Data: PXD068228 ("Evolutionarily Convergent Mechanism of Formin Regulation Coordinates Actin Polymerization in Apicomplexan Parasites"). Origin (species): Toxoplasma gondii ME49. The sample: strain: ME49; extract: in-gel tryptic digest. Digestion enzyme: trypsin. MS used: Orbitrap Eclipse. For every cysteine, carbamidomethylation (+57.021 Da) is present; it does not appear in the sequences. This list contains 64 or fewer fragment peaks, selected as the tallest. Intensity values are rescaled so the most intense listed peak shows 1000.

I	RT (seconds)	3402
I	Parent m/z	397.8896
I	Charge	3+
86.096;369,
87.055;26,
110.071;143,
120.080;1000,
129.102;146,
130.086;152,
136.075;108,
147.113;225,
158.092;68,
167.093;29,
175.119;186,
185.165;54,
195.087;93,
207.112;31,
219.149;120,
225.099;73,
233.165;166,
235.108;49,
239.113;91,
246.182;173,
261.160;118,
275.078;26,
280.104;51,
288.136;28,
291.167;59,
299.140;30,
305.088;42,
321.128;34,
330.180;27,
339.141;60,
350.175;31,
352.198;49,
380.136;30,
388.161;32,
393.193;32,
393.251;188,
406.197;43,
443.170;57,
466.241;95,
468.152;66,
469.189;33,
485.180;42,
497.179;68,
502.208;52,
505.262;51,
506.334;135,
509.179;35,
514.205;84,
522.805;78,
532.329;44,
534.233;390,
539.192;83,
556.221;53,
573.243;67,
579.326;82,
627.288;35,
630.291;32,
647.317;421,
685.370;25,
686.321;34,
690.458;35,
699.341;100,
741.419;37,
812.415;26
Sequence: NSHYALLFVK
Posterior probability: 99%
Modified residues: none
Chemical formula: C57H86N14O14
Theoretical neutral mass: 1190.6448 Da
Share of listed intensity explained: 54%
Cleavages seen: 7 of 9
Precursor neutral mass: 1190.647 Da
Stretches of unproven order: N1-H3
Fragment ions: 147.113 (y1); 246.182 (y2); 393.251 (y3); 506.334 (y4); 690.458 (y6); 339.141 (b3); 502.208 (b4); 573.243 (b5); 686.321 (b6); 129.102 (y1-H2O); 130.086 (y1-NH3); 321.128 (b3-H2O); 485.180 (b4-NH3); 556.221 (b5-NH3); 87.055 (a1); 207.112 (internal YA-CO); 225.099 (internal SH); 233.165 (internal LF-CO); 235.108 (internal YA); 261.160 (internal LF); 388.161 (internal SHY); 86.096 (imm L/I); 110.071 (imm H); 120.080 (imm F); 136.075 (imm Y)